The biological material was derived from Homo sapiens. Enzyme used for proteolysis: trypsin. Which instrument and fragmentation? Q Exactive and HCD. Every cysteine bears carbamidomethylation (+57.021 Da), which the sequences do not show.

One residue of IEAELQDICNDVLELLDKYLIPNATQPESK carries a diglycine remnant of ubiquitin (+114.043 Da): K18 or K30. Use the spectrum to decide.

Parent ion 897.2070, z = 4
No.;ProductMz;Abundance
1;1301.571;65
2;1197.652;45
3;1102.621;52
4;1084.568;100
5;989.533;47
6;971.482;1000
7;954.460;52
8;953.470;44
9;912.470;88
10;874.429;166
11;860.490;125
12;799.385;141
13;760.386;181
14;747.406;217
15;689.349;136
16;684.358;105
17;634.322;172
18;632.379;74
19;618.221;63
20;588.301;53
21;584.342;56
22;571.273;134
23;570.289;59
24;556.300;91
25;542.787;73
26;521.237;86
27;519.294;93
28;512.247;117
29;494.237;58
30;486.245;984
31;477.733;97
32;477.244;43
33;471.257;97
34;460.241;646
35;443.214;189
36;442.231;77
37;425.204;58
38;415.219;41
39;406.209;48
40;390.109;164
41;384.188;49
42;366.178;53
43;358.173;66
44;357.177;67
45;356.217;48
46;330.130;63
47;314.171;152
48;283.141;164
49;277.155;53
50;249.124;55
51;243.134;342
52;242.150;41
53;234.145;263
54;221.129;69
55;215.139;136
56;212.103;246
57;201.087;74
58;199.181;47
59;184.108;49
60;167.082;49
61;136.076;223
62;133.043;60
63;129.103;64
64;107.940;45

So it is K18: IEAELQDICNDVLELLDK(gg)YLIPNATQPESK. y4 at 460.241, y9++ at 486.245 and y9 at 971.482: consistent with K18, not with K30.

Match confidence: 99%
Peak annotations: 234.15 -> y2; 460.24 -> y4; 588.30 -> y5; 689.35 -> y6; 760.39 -> y7; 874.43 -> y8; 971.48 -> y9; 486.25 -> y9++; 1084.57 -> y10; 542.79 -> y10++; 1197.65 -> y11; 243.13 -> b2; 314.17 -> b3; 443.21 -> b4; 556.30 -> b5; 684.36 -> b6; 799.39 -> b7; 912.47 -> b8; 1301.57 -> b11; 129.10 -> y1-H2O; 442.23 -> y4-H2O; 570.29 -> y5-H2O; 571.27 -> y5-NH3; 953.47 -> y9-H2O; 954.46 -> y9-NH3; 477.24 -> y9-H2O++; 477.73 -> y9-NH3++; 425.20 -> b4-H2O; 215.14 -> a2; 415.22 -> a4; 184.11 -> internal-PN-CO; 201.09 -> internal-EA; 212.10 -> internal-PN; 242.15 -> internal-LQ; 277.16 -> internal-YL; 283.14 -> internal-PNA; 330.13 -> internal-EAE; 356.22 -> internal-LEL; 357.18 -> internal-LQD; 358.17 -> internal-DK(gg); 384.19 -> internal-PNAT; 390.11 -> internal-CND; 406.21 -> internal-K(gg)Y; 471.26 -> internal-LDK(gg); 512.25 -> internal-PNATQ; 519.29 -> internal-K(gg)YL; 521.24 -> internal-DK(gg)Y; 584.34 -> internal-LLDK(gg); 632.38 -> internal-K(gg)YLI; 634.32 -> internal-LDK(gg)Y; 133.04 -> immonium C(cam); 136.08 -> immonium Y